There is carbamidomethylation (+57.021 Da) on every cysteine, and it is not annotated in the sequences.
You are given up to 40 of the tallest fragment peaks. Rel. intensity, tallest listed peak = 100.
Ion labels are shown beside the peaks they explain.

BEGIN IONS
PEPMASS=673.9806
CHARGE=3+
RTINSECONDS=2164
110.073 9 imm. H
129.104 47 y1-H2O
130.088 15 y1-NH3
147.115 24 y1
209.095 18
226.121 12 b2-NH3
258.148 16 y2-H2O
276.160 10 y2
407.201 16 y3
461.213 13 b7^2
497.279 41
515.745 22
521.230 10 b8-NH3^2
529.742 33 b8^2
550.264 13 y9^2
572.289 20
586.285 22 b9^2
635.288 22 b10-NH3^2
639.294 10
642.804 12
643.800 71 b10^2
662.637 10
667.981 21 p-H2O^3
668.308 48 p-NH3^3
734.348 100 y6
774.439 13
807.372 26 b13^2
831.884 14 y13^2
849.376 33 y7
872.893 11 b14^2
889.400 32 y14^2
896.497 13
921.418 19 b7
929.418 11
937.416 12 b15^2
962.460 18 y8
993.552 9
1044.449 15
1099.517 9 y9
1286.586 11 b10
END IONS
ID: NKDERYDHLDPTEMEK
Estimated probability: 99%
Next best: none close
Mods: none
Formula: C84H130N24O32S
Calculated mass: 2018.9004 Da
Precursor error: +9.7 ppm
Explained intensity: 78%
Bond coverage: 9 of 15
Organism: Homo sapiens
Precursor neutral mass: 2018.920 Da

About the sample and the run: Source species: Homo sapiens. Protein digestion was performed with trypsin. Precursor fragmentation: HCD.